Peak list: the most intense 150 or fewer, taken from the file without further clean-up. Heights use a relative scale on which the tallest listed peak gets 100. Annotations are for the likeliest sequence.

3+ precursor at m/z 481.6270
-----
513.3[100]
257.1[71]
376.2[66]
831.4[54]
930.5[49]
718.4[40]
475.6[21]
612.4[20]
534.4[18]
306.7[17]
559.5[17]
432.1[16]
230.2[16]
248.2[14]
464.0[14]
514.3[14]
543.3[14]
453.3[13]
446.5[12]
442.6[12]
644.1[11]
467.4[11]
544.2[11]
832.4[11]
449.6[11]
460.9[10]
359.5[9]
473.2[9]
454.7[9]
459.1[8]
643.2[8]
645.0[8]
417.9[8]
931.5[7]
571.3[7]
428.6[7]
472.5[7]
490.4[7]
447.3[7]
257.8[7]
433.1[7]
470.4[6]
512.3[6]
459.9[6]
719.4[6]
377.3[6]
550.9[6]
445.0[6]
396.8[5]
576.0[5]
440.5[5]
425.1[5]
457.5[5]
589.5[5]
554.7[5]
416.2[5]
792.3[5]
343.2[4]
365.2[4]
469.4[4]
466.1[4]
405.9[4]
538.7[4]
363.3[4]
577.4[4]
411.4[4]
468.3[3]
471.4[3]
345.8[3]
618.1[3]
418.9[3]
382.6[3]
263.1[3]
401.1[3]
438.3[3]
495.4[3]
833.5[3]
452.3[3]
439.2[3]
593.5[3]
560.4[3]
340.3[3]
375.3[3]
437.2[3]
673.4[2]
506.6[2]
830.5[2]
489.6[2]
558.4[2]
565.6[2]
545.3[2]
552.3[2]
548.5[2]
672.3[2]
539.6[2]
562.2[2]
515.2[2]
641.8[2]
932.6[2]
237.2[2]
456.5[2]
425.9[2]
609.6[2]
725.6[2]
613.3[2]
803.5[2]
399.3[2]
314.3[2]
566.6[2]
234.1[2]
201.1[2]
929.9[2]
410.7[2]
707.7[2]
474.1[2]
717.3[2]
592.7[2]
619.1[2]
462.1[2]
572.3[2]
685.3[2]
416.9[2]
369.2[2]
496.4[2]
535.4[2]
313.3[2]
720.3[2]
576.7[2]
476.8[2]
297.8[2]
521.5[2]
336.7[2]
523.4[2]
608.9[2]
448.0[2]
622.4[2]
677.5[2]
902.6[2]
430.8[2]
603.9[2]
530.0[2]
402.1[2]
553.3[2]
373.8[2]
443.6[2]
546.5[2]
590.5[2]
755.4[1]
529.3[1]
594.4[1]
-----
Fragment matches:
257.1	y2++
306.7	y3++
343.2	b1
376.2	y1
377.3	y1 isotope
475.6	precursor-H2O+++
490.4	b2
513.3	y2
514.3	y2 isotope
534.4	b6++
612.4	y3
613.3	y3 isotope
718.4	b3
719.4	b3 isotope
725.6	y4
831.4	b4
832.4	b4 isotope
930.5	b5
931.5	b5 isotope
ID: (+229.16)-IFC(+125.05)LVHK(+229.16)
Estimated confidence: 99%
Chemical formula: C63[13C]8H113N13[15N]2O14S
Precursor error: +4.9 ppm
Share of listed intensity explained: 48%
Backbone bonds with an ion: 6 of 6

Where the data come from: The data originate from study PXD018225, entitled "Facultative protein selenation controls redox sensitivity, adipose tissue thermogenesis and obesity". Biological source: Mus musculus. Protein cleavage by trypsin. The instrument was LTQ Orbitrap Velos, and the fragmentation method was CID. Fragment m/z values are accurate only to about 0.5.